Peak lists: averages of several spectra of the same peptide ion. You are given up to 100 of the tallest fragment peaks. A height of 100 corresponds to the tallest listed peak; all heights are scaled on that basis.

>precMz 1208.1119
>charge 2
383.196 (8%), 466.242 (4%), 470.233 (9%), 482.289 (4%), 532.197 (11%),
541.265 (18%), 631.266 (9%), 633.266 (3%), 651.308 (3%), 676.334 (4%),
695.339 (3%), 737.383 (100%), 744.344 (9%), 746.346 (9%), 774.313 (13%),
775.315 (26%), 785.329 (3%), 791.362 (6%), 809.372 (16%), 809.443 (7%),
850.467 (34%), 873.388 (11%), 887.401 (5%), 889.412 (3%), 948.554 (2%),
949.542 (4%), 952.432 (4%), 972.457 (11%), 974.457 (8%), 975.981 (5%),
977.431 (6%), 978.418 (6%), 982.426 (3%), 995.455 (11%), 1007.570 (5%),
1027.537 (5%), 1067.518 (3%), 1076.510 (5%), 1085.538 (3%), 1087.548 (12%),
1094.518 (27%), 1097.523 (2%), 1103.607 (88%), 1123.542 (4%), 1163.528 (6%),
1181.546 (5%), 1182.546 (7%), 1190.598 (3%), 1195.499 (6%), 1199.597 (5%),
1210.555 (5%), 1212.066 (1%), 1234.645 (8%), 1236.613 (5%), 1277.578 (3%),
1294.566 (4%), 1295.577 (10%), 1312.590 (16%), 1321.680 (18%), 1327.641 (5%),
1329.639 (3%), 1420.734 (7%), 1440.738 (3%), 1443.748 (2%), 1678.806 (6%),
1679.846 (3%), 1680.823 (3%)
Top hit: GIFFTQDWVSMPGVIPVASGGIH
Estimated confidence: near certain, 99%
Cleavages seen: 12 of 22; Source protein: Ribulose bisphosphate carboxylase large chain (rbcL, P00874); Order not fixed by the main ion series: G1-F4, T5-D7, P12-G13, P16-V17, G20-H23
Peaks accounted for:
- y4+, 383.196
- y5+ +S, 470.233
- y6+ +A, 541.265
- y8+ +PV, 737.383
- y9+ +I, 850.467
- y10+ +V, 949.542
- y12+ +PG, 1103.607
- y13+ +M, 1234.645
- y14+ +S, 1321.680
- y15+ +V, 1420.734
- y19++, 975.981
- b7+, 809.372
- b8+ +W, 995.455
- b9+ +V, 1094.518
- b10+ +S, 1181.546
- b11+ +M, 1312.590
- b15+, 1678.806
- b6-H2O+, 676.334
- b7-H2O+, 791.362
- b8-H2O+, 977.431
- b8-NH3+, 978.418
- b9-H2O+, 1076.510
- b10-H2O+, 1163.528
- b11-H2O+, 1294.566
- b10+ iso1, 1182.546

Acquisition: Species of origin: Zea mays. Fragmented using CID.